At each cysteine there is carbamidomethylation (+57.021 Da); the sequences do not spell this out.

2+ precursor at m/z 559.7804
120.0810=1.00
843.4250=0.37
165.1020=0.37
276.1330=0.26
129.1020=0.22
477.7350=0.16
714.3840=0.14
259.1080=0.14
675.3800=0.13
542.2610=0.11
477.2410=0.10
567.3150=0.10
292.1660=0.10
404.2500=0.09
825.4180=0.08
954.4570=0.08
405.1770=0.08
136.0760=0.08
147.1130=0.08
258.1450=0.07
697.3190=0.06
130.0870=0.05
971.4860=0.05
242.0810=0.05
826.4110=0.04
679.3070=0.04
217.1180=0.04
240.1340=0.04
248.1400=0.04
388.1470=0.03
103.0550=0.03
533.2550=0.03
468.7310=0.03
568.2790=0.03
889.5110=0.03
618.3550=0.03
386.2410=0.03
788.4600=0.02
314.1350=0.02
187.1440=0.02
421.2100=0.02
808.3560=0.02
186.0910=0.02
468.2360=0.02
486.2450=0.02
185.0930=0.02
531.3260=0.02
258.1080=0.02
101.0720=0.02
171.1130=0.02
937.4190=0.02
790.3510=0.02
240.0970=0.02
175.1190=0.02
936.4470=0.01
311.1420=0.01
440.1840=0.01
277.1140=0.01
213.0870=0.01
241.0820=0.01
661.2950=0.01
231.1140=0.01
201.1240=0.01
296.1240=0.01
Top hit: FQEFYKEK (0.99)
Modified residues: none; Chemical formula: C54H75N11O15; Monoisotopic mass: 1117.5444 Da; Precursor mass error: +1.6 ppm; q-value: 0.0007; From protein: Large ribosomal subunit protein uL5 (rplE, Q2SU39); Position in protein: 4-11; Taxon: Burkholderia thailandensis; Precursor neutral mass: 1117.546 Da; Order not fixed by the main ion series: K6-E7
Assigned peaks: 120.0810 (imm(F)); 843.4250 (y6); 276.1330 (b2); 129.1020 (y1-H2O); 477.7350 (y7-NH3(2+)); 714.3840 (y5); 259.1080 (b2-NH3); 477.2410 (y7-H2O(2+)); 567.3150 (y4); 292.1660 (internal YK); 404.2500 (y3); 825.4180 (y6-H2O); 954.4570 (y7-NH3); 405.1770 (b3); 136.0760 (imm(Y)); 147.1130 (y1); 258.1450 (y2-H2O); 130.0870 (y1-NH3); 971.4860 (y7); 248.1400 (a2); 388.1470 (b3-NH3); 568.2790 (internal EFYK); 386.2410 (y3-H2O); 421.2100 (internal YKE); 486.2450 (y7(2+)); 258.1080 (internal QE); 101.0720 (imm(Q)); 240.0970 (internal QE-H2O); 440.1840 (internal EFY)

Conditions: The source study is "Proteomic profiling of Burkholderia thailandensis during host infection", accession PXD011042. Species listed for the study: Homo sapiens and Burkholderia thailandensis. Recorded for this sample: extract: total lysate (input); fraction: gel band 9. The protein sample was treated with trypsin for digestion. Measured on Q Exactive.